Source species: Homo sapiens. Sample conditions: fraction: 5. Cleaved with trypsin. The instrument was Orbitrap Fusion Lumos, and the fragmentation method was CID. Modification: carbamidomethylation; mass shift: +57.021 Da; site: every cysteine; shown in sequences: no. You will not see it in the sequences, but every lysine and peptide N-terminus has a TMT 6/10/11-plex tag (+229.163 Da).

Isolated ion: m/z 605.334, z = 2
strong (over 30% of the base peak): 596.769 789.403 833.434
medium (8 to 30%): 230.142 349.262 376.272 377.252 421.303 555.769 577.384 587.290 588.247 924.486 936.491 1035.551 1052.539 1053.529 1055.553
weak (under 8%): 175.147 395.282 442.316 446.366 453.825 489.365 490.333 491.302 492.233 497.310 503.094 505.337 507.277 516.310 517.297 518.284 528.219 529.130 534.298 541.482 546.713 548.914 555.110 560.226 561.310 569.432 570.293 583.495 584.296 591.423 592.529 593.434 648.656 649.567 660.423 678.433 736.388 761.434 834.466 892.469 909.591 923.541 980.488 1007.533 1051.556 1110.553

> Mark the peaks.
y5 (736.388); y6 (833.434); b1 (377.252); b4 (789.403); b5 (936.491); b6 (1035.551); a4 (761.434)

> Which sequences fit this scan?
FPWEFVR (0.99)